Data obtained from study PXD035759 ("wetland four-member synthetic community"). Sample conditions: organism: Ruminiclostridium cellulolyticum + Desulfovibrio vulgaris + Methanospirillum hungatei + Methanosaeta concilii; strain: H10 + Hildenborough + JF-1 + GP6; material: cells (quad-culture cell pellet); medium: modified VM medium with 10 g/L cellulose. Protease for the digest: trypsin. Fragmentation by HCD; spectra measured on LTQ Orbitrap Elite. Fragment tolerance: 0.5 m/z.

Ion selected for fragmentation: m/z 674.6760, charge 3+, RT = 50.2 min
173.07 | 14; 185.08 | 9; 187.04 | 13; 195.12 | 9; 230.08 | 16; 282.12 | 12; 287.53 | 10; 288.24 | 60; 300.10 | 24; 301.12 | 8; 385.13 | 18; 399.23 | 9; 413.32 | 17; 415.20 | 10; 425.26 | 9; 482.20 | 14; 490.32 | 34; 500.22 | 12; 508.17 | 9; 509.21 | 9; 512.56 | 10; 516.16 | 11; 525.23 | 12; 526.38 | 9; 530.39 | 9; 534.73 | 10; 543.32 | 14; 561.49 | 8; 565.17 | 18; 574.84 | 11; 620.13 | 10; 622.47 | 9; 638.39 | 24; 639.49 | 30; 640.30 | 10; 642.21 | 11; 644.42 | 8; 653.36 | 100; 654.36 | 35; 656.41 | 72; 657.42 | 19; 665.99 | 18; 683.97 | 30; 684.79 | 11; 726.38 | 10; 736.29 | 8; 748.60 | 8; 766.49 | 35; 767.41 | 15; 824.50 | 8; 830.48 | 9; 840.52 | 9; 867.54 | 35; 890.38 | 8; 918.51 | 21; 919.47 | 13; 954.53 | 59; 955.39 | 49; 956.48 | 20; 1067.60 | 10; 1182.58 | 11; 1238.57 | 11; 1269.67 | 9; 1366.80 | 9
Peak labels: y5 653.36; b7 656.41; y2 288.24; y8 954.53; y6 766.49; y7 867.54; y5 isotope 654.36; y4 490.32; y12^2+ 683.97; b7-H2O 638.39; b7 isotope 657.42; b2 230.08; y6 isotope 767.41; b6 543.32; y10 1182.58; b11^2+ or y9^2+ 534.73; y9 1067.60; b4 415.20; y12 1366.80; b9 840.52; y11 1269.67; b8-NH3 736.29
Peptide call: TQGQAGIPSN(deam)ISTLYSDIR (prob. 95%)
Monoisotopic mass: 2021.0065 Da
Precursor error: -0.2 ppm
Matched intensity: 53%
Source protein: Peptidase C39-like domain-containing protein (Ccel_2796, B8I7M2)